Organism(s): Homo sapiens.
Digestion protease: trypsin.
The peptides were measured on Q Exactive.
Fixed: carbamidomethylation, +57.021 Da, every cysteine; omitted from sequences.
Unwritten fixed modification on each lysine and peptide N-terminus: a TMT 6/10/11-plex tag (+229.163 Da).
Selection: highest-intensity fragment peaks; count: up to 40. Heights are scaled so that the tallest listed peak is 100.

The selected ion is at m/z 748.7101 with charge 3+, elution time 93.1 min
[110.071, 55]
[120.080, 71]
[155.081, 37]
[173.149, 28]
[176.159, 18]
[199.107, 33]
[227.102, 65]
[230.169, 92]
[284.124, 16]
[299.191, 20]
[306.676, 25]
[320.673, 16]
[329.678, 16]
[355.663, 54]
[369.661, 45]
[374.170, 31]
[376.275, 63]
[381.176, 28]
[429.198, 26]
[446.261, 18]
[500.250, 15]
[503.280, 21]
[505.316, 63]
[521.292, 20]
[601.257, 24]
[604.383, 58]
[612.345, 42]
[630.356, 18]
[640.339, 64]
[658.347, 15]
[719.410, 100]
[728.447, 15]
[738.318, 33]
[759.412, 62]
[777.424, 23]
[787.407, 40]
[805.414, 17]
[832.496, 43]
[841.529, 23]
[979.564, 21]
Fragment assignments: y4 = 719.410; intact tag = 230.169; F immonium = 120.080; internal PE = 227.102; b4-H3PO4 = 640.339; y2 = 505.316; y1 = 376.275; y3 = 604.383; H immonium = 110.071; b4^2+ = 369.661; y5 = 832.496; b5-H3PO4 = 787.407; internal PG = 155.081; b4 = 738.318; internal PE-CO = 199.107; internal PEF = 374.170; internal PGPE = 381.176; b3 = 601.257; b3-H3PO4 = 503.280; y6 = 979.564; b2-H3PO4 = 446.261; b4-H3PO4^2+ = 320.673; internal GPE = 284.124
Best candidate: S(ph)FGHFPGPEFLDVEK, probability 99%
Molecular formula: C97[13C]8H153N20[15N]2O30P | Mass error: +0.7 ppm | Intensity explained: 70% | Cleavages seen: 8 of 14 | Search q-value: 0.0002 | Protein's organism: Homo sapiens